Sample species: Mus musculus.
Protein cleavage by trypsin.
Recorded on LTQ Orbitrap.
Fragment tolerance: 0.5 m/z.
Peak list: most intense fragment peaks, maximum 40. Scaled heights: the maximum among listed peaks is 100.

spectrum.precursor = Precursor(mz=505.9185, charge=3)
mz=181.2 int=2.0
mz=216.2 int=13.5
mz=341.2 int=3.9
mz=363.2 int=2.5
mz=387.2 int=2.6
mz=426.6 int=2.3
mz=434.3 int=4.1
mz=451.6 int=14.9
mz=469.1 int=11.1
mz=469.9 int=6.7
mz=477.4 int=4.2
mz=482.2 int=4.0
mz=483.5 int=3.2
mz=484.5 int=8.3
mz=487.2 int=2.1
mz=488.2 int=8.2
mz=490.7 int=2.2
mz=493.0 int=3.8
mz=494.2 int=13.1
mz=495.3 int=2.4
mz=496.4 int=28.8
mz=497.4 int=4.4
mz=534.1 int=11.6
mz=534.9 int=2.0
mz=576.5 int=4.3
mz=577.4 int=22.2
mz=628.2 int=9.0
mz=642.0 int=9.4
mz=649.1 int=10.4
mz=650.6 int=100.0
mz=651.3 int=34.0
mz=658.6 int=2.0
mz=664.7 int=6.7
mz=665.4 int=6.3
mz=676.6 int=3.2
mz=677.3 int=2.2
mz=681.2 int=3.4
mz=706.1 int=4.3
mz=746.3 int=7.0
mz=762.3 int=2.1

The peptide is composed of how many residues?
13 amino acid residues.

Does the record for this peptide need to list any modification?
Yes. Modification(s): a heavy SILAC label on K13.

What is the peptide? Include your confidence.
SQFSLTNGMYPHK(+6.02) (confident, 99%)

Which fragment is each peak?
216.2 b2, 341.2 y5 2+, 363.2 b3, 387.2 y3, 477.4 y8 2+, 534.1 y9 2+, 577.4 y10 2+, 642.0 y11-H2O 2+, 650.6 y11 2+, 681.2 y5

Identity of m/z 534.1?
Peak at m/z 534.1, assigned y9 2+: the last 9 residues (LTNGMYPHK), charge 2+.

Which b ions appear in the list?
b2 and b3.

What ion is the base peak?
For m/z 650.6, the assignment is y11 2+: the last 11 residues (FSLTNGMYPHK), charge 2+.

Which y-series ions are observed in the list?
y3, y5, y8, y9, y10 and y11.